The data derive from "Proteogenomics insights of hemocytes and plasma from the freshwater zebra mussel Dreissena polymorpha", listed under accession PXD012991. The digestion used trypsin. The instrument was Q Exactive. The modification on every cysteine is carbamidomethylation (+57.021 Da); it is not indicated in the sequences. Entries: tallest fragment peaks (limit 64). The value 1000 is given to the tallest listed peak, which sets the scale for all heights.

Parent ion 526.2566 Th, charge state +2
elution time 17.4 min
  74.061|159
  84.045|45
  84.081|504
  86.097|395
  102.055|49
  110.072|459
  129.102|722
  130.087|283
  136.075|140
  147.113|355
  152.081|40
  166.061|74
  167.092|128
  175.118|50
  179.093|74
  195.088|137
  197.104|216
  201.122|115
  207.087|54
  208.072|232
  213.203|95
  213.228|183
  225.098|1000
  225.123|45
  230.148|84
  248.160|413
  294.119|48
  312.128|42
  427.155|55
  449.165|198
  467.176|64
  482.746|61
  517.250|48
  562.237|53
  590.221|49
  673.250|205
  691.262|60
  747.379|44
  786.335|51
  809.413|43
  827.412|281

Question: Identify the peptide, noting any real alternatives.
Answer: SHSDYTITK [confident]

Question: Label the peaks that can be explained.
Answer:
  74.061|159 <immonium T>
  84.045|45 <unassigned>
  84.081|504 <immonium K-NH3>
  86.097|395 <immonium L/I>
  102.055|49 <unassigned>
  110.072|459 <immonium H>
  129.102|722 <y1-H2O>
  130.087|283 <y1-NH3>
  136.075|140 <immonium Y>
  147.113|355 <y1>
  152.081|40 <unassigned>
  166.061|74 <unassigned>
  167.092|128 <unassigned>
  175.118|50 <unassigned>
  179.093|74 <unassigned>
  195.088|137 <unassigned>
  197.104|216 <a2>
  201.122|115 <unassigned>
  207.087|54 <b2-H2O>
  208.072|232 <unassigned>
  213.203|95 <unassigned>
  213.228|183 <unassigned>
  225.098|1000 <b2>
  225.123|45 <unassigned>
  230.148|84 <y2-H2O>
  248.160|413 <y2>
  294.119|48 <b3-H2O>
  312.128|42 <b3>
  427.155|55 <b4>
  449.165|198 <unassigned>
  467.176|64 <SDYT internal>
  482.746|61 <y8^2+>
  517.250|48 <p-H2O^2+>
  562.237|53 <unassigned>
  590.221|49 <b5>
  673.250|205 <b6-H2O>
  691.262|60 <b6>
  747.379|44 <unassigned>
  786.335|51 <b7-H2O>
  809.413|43 <y7-H2O>
  827.412|281 <y7>

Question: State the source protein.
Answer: 3'(2'),5'-bisphosphate nucleotidase 1 (DPMN_095402, A0A9D4L9D6), residues 199 to 207.